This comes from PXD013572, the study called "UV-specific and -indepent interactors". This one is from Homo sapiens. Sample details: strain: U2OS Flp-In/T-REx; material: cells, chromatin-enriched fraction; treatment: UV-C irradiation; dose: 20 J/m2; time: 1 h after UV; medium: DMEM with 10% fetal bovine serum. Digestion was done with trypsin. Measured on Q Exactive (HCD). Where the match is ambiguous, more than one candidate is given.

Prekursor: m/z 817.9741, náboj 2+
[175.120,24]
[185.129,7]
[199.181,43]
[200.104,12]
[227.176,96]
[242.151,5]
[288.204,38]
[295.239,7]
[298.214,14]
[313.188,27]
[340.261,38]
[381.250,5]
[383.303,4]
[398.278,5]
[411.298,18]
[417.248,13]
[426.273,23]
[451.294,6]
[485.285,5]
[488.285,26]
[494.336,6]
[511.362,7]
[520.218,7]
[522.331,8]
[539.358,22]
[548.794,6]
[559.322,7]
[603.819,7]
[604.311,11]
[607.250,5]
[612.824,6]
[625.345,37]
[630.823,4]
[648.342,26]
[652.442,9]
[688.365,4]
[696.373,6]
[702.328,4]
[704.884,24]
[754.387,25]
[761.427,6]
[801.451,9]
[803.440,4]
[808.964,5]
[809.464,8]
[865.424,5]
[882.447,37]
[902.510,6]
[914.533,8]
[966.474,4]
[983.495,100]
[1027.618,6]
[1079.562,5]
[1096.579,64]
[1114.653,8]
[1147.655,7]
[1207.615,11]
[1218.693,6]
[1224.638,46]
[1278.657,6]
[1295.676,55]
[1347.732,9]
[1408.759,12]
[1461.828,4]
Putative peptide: LLIAQLTQEHAEIR
Estimated probability: 99%
Could also be: nothing close
Modified residues: none
Chemical formula: C72H123N21O22
Mass error: +11.3 ppm
Intensity explained: 90%
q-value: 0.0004
Organism: Homo sapiens
Neutral mass: 1633.934 Da
Order taken from the database: none
Matched peaks:
mz,ion
175.120,y1
185.129,internal IA
199.181,a2
200.104,internal AQ
227.176,b2
242.151,internal QL
288.204,y2
298.214,internal LIA
313.188,internal IAQ
340.261,b3
383.303,a4
411.298,b4
417.248,y3
426.273,internal LIAQ
488.285,y4
511.362,a5
522.331,b5-17
539.358,b5
548.794,y9^2
603.819,y10-18^2
604.311,y10-17^2
612.824,y10^2
625.345,y5
648.342,y11^2
652.442,b6
696.373,y12-17^2
704.884,y12^2
754.387,y6
761.427,y13^2
808.964,parent-18^2
809.464,parent-18^2 iso1
865.424,y7-17
882.447,y7
966.474,y8-17
983.495,y8
1079.562,y9-17
1096.579,y9
1147.655,b10
1207.615,y10-17
1218.693,b11
1224.638,y10
1278.657,y11-17
1295.676,y11
1347.732,b12
1408.759,y12